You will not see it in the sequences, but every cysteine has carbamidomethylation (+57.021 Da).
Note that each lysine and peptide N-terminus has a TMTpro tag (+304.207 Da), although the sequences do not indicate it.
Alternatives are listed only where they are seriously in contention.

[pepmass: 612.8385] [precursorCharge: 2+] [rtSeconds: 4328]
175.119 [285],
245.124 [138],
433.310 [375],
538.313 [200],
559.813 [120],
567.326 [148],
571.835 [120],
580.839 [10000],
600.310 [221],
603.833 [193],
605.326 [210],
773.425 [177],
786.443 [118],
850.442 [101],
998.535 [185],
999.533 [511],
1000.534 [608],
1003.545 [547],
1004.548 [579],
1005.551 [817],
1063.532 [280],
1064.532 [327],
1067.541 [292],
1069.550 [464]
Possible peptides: {"M[Oxidation]VQNGLSR": "more likely than not"}
Assigned peaks: 175.119 = y1 | 245.124 = y2-NH3 | 580.839 = precursor-CH4SO 2+ | 603.833 = precursor-H2O 2+ | 773.425 = y7 | 786.443 = b5-CH4SO | 850.442 = b5

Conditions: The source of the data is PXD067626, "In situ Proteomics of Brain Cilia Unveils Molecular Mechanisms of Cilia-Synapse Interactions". The sample originates from Mus musculus. Conditions of this sample: extract: streptavidin-enriched biotinylated proteins; fraction: fraction 12. Proteins were cut into peptides with trypsin. Fragmentation was done with HCD.